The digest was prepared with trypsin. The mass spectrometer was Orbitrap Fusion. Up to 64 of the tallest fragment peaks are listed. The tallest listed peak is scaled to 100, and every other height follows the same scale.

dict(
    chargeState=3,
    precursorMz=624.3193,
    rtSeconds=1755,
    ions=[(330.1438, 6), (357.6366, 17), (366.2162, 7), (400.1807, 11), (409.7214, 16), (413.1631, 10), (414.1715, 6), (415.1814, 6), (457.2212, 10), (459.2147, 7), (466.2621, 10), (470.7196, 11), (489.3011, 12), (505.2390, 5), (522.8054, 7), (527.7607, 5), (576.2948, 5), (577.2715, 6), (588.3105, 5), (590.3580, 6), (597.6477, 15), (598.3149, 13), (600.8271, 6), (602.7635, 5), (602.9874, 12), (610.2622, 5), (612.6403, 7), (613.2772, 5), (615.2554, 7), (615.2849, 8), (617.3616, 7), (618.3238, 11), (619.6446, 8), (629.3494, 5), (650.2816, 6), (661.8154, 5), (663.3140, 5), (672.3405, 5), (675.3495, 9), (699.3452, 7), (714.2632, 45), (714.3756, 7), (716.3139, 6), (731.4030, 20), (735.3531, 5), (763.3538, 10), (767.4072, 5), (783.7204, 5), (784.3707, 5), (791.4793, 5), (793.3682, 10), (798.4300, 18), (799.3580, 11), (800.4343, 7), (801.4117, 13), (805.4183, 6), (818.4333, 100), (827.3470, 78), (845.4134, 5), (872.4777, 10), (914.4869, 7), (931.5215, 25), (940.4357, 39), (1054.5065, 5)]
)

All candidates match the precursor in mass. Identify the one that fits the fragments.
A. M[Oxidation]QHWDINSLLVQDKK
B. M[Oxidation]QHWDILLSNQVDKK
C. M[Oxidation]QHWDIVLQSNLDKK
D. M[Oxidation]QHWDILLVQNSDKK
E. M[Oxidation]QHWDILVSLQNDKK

(B)
Matched b and y fragment ions: 8 for A, 16 for B, 8 for C, 13 for D and 11 for E.

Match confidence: 99%
Marked peaks: 489.3011 is y4+ | 617.3616 is y5+ | 731.4030 is y6+ | 818.4333 is y7+ | 409.7214 is y7++ | 931.5215 is y8+ | 466.2621 is y8++ | 522.8054 is y9++ | 798.4300 is y13++ | 413.1631 is b3+ | 714.2632 is b5+ | 357.6366 is b5++ | 827.3470 is b6+ | 414.1715 is b6++ | 940.4357 is b7+ | 470.7196 is b7++ | 714.3756 is y6-NH3+ | 800.4343 is y7-H2O+ | 801.4117 is y7-NH3+ | 914.4869 is y8-NH3+ | 763.3538 is b6-CH4SO+ | 799.3580 is a6+ | 602.9874 is precursor-CH4SO+++ | 618.3238 is precursor-H2O+++